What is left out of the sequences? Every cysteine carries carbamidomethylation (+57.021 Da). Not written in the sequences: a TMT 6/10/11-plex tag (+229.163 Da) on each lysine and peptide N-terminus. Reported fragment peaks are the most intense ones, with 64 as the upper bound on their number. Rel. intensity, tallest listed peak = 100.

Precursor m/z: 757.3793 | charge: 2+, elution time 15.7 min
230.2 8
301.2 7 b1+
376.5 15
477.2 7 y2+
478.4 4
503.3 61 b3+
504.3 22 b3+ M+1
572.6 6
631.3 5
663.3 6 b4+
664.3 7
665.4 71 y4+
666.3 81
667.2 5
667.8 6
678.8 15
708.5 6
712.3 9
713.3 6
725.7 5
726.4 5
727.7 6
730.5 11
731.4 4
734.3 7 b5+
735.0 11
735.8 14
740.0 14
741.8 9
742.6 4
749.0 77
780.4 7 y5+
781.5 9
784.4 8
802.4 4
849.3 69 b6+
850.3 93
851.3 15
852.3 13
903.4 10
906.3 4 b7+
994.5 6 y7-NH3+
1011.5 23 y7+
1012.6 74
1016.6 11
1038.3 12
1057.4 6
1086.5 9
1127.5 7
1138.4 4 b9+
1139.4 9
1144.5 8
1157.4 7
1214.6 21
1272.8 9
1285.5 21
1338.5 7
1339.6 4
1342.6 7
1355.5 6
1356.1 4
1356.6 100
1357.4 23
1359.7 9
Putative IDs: {"ASDCADGMTK": "very strong"}
Error: +8.1 ppm | Bond coverage: 8 of 9 | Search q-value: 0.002 | Protein: Dihydrolipoyl dehydrogenase (lpdA, P0A9P2) | Species: Escherichia coli | Precursor neutral mass: 1512.744 Da | Order not shown by the fragments: S2-D3

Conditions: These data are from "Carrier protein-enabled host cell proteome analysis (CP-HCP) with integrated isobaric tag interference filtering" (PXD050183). Species of origin: Escherichia coli. Experimental condition: strain: DH5-alpha; material: cell lysate digest; medium: LB broth. Digestion protease: trypsin. Acquisition details: instrument Orbitrap Fusion, fragmentation CID. Fragment tolerance: 0.5 m/z.